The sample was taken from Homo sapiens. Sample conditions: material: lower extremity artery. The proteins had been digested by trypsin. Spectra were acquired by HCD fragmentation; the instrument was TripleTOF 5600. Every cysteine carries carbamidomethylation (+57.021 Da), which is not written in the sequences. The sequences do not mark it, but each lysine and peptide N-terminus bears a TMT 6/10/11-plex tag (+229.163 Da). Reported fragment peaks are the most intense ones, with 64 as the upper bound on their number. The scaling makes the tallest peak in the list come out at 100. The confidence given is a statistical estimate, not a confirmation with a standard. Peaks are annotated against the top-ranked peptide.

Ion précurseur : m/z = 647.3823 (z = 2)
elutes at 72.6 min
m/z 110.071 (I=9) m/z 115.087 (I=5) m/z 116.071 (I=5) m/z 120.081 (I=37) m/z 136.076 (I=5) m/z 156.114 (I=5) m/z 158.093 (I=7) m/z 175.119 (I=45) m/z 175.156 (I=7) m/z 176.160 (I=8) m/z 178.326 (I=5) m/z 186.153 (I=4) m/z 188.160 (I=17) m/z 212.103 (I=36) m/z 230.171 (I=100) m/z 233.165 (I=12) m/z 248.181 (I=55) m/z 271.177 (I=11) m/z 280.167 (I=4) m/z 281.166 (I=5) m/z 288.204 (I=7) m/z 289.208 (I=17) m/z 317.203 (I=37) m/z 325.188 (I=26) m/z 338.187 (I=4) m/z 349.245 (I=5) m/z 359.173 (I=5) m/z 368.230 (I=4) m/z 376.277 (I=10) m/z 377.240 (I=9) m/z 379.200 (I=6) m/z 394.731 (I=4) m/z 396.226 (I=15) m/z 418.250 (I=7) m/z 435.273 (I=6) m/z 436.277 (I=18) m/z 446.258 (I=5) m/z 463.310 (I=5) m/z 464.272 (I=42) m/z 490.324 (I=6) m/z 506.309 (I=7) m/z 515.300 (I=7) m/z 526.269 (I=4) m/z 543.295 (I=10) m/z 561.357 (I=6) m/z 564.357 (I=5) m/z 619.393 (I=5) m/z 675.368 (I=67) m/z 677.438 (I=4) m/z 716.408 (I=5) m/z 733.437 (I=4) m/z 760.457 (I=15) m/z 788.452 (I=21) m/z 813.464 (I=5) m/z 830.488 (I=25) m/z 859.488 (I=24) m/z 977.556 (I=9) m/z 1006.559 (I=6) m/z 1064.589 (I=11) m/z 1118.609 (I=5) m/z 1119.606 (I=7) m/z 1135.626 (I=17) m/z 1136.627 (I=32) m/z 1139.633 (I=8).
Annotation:
175.119: y1 +R
288.204: y2 +I
435.273: y3 +F
506.309: y4 +A
619.393: y5 +L
733.437: y6 +N
830.488: y7 +P
977.556: y8 +F
317.203: b1 +S
464.272: b2 +F
675.368: b4 +PN
788.452: b5 +L
859.488: b6 +A
1006.559: b7 +F
158.093: y1-NH3
271.177: y2-NH3
418.250: y3-NH3
716.408: y6-NH3
813.464: y7-NH3
446.258: b2-H2O
289.208: a1
436.277: a2
760.457: a5
212.103: PN internal
325.188: PNL internal
359.173: FPN internal
396.226: PNLA internal
543.295: PNLAF internal
120.081: immonium F
230.171: intact tag
Likeliest peptide: SFPNLAFIR (confident, 99%)
Chemical formula: C59[13C]4H97N14[15N]O14 | Error: +4.4 ppm | Share of listed intensity explained: 67% | Source protein: Prolargin (PRELP, P51888) | Residues: 264-272 | Protein's organism: Homo sapiens | Observed mass: 1292.750 Da